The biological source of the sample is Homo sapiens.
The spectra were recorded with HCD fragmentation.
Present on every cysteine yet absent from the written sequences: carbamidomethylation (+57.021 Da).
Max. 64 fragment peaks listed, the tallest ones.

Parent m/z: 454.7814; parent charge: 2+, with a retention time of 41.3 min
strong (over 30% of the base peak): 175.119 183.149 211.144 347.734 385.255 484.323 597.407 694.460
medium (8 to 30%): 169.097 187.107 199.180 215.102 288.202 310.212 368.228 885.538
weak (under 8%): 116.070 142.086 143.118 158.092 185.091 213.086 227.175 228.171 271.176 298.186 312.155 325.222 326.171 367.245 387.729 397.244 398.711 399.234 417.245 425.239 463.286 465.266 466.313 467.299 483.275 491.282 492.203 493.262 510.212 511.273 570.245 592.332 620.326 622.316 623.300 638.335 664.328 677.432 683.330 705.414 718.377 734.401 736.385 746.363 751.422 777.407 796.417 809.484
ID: VDPLVPLR, near certain, 99%
Modified residues: none; Chemical formula: C42H73N11O11; Calculated monoisotopic mass: 907.5491 Da; Matched intensity: 82%; Species: Homo sapiens; Neutral mass: 907.548 Da; Residues whose order the peaks leave open: none
Fragment assignments:
  158.092 y1-NH3
  175.119 y1
  183.149 internal PL-CO
  185.091 internal DP-CO
  187.107 a2
  211.144 internal PL
  213.086 internal DP
  215.102 b2
  271.176 y2-NH3
  288.202 y2
  310.212 internal PLV
  312.155 b3
  326.171 internal DPL
  347.734 y6++
  367.245 y3-H2O
  368.228 y3-NH3
  385.255 y3
  397.244 a4
  425.239 b4
  466.313 y4-H2O
  467.299 y4-NH3
  484.323 y4
  597.407 y5
  677.432 y6-NH3
  694.460 y6
  809.484 y7